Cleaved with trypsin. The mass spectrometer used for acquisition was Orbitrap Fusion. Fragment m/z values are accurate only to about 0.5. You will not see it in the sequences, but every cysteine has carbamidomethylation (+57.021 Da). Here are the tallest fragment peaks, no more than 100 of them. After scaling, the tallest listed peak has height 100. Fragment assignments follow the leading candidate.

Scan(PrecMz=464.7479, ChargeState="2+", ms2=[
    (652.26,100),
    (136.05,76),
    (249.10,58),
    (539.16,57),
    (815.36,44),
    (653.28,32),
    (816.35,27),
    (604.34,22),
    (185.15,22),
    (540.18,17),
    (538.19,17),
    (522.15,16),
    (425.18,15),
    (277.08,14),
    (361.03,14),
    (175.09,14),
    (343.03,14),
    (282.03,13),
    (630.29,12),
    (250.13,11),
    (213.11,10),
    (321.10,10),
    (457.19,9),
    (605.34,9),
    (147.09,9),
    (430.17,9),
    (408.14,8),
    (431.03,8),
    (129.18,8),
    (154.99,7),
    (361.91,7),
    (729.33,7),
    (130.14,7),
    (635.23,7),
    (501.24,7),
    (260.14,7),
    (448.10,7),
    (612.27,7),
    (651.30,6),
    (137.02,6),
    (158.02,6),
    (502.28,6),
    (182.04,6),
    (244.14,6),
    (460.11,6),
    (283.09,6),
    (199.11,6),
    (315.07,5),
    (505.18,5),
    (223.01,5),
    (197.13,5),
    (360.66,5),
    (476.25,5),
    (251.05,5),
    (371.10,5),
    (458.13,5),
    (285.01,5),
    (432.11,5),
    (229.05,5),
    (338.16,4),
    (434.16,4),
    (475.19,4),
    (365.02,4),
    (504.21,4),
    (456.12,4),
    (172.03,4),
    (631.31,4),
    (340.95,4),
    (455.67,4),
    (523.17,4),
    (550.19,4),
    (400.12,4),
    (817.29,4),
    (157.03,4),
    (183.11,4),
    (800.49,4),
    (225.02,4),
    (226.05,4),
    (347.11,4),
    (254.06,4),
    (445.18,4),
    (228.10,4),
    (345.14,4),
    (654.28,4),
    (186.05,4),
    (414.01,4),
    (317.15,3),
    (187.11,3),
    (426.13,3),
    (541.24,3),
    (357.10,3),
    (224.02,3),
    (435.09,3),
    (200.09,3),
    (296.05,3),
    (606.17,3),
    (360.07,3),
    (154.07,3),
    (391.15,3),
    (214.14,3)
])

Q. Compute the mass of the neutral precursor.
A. By the relation M = (m/z − 1.00728) × 2, M is 927.481 Da.

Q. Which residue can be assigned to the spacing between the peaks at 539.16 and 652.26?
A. The gap equals 113.10 and corresponds to leucine or isoleucine (L/I), which has a residue mass of 113.08.

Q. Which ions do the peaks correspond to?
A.
652.26	y5
136.05	Imm-Y
249.10	a2
539.16	y4
815.36	y6
653.28	y5 13C
816.35	y6 13C
540.18	y4 13C
522.15	y4-NH3
425.18	y3
277.08	b2
175.09	y1
321.10	y2-NH3
635.23	y5-NH3
158.02	y1-NH3
338.16	y2
504.21	b4
523.17	y4-NH3 13C
157.03	y1-H2O
426.13	y3 13C

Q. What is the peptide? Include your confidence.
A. {"LYINSYR": "99%"}

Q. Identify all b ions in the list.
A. b2 and b4.

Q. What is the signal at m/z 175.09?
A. At m/z 175.09 the ion is y1, which denotes the last residue (R), charge 1+.

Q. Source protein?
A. NADPH-dependent 7-cyano-7-deazaguanine reductase (queF, Q113I7), residues 85 to 91.